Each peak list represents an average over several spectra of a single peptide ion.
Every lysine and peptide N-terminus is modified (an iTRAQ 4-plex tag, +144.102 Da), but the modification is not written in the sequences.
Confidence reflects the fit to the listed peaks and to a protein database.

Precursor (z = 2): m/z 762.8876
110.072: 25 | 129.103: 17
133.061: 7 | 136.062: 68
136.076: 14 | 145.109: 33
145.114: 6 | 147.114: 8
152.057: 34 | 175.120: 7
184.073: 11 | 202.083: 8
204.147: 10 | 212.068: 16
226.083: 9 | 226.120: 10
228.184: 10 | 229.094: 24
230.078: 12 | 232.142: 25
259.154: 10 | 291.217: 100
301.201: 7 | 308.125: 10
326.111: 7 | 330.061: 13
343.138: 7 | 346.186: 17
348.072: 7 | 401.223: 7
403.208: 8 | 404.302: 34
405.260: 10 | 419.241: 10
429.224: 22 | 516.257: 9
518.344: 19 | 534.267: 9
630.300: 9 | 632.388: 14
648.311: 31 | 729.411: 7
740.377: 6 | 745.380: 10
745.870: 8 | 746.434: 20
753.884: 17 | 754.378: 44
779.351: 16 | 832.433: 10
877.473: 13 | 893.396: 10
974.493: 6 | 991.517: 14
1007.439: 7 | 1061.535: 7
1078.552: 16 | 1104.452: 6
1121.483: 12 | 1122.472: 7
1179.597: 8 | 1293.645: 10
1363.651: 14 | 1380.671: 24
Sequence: SNTSNMNNNIK [99%]
Formula: C55[13C]6H105N19[15N]2O22S; Explained intensity: 60%; Bond coverage: 10 of 10; Residues whose order the peaks leave open: none
Peak labels: 291.22 is y1, 404.30 is y2, 518.34 is y3, 632.39 is y4, 746.43 is y5, 877.47 is y6, 991.52 is y7, 1078.55 is y8, 1179.60 is y9, 1293.65 is y10, 232.14 is b1, 346.19 is b2, 534.27 is b4, 648.31 is b5, 779.35 is b6, 893.40 is b7, 1007.44 is b8, 1121.48 is b9, 729.41 is y5-NH3, 974.49 is y7-NH3, 429.22 is b3-H2O, 516.26 is b4-H2O, 630.30 is b5-H2O, 1104.45 is b9-NH3, 204.15 is a1, 419.24 is a3, 753.88 is prec-H2O++, 754.38 is prec-NH3++, 184.07 is internal-SN-H2O, 202.08 is internal-SN, 229.09 is internal-NN, 343.14 is internal-NNN, 145.11 is whole tag, 1122.47 is b9 iso1

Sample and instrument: The sample comes from Plasmodium falciparum. For these spectra the fragmentation method was HCD.